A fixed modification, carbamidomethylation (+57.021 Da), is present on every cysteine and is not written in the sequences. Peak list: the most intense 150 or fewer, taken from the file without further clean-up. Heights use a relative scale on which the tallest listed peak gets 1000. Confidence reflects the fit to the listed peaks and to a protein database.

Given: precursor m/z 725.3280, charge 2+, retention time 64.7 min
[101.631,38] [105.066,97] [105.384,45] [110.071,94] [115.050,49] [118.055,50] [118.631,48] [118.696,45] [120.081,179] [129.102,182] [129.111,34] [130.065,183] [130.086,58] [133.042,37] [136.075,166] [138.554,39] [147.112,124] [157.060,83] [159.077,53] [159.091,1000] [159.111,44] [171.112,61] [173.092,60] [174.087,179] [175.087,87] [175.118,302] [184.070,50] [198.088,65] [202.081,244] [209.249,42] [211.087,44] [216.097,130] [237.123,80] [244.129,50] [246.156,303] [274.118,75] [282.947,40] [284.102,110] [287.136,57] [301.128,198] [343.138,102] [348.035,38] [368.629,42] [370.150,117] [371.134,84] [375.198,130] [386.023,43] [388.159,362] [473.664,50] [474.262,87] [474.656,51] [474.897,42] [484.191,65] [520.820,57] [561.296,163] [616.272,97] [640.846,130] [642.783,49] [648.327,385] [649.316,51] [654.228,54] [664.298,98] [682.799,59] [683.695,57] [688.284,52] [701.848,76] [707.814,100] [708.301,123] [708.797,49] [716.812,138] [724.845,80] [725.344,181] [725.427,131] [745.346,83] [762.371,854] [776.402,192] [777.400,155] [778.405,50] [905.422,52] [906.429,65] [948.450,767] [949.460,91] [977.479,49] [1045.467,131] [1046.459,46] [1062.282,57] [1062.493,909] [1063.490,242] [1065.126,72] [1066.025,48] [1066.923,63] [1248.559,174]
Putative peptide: NSWNWNSSVEAR, probability 99%
Molecular formula: C62H88N20O21
Matched intensity: 60%
Precursor neutral mass: 1448.641 Da
Residues the ladder does not order: N1-S2
Matched peaks: 175.118: y1, 246.156: y2, 375.198: y3, 474.262: y4, 561.296: y5, 648.327: y6, 762.371: y7, 948.450: y8, 1062.493: y9, 1248.559: y10, 202.081: b2, 388.159: b3, 688.284: b5, 745.346: y7-17, 1045.467: y9-17, 616.272: y10-17^2+, 184.070: b2-18, 370.150: b3-18, 371.134: b3-17, 484.191: b4-18, 174.087: a2, 716.812: p-17^2+, 274.118: int. SW, 301.128: int. WN, 129.111: immonium R, 159.091: immonium W, 949.460: y8 isotope, 1063.490: y9 isotope

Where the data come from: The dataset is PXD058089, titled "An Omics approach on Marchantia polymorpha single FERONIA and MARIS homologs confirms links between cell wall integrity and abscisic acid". The sample was prepared from Marchantia polymorpha. Digestion was done with trypsin. Fragmentation: HCD; instrument: Q Exactive Plus.